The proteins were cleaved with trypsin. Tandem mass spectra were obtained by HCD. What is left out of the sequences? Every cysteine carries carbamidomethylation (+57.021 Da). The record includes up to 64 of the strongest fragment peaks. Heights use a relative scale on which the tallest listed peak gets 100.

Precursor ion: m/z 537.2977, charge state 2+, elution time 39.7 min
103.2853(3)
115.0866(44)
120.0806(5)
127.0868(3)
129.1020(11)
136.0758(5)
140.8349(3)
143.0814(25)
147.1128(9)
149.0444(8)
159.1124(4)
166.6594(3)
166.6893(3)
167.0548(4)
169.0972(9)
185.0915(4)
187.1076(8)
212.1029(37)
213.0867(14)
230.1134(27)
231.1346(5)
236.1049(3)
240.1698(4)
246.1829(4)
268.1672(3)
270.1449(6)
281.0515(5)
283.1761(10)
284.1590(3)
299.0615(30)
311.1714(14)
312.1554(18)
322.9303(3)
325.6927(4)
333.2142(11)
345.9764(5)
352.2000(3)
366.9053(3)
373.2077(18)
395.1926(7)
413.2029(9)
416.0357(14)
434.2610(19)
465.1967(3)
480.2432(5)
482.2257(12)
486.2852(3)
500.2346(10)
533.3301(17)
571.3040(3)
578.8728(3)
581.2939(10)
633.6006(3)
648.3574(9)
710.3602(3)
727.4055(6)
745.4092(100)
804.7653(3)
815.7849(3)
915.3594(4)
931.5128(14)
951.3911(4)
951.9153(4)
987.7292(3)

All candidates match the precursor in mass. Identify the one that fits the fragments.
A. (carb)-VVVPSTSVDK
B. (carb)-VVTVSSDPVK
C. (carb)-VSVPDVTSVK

Answer C: (carb)-VSVPDVTSVK. How many b and y ions match? 3 for A, 4 for B and 11 for C.

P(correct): 99%
Peak labels: 147.11 = y1 | 246.18 = y2 | 333.21 = y3 | 434.26 = y4 | 533.33 = y5 | 648.36 = y6 | 745.41 = y7 | 373.21 = y7^2 | 931.51 = y9 | 143.08 = b1 | 230.11 = b2 | 129.10 = y1-H2O | 727.41 = y7-H2O | 212.10 = b2-H2O | 311.17 = b3-H2O | 115.09 = a1 | 159.11 = internal-SV-CO | 169.10 = internal-SV-H2O | 185.09 = internal-PD-CO | 187.11 = internal-SV | 213.09 = internal-PD | 284.16 = internal-SVP | 312.16 = internal-VPD | 413.20 = internal-PDVT | 500.23 = internal-PDVTS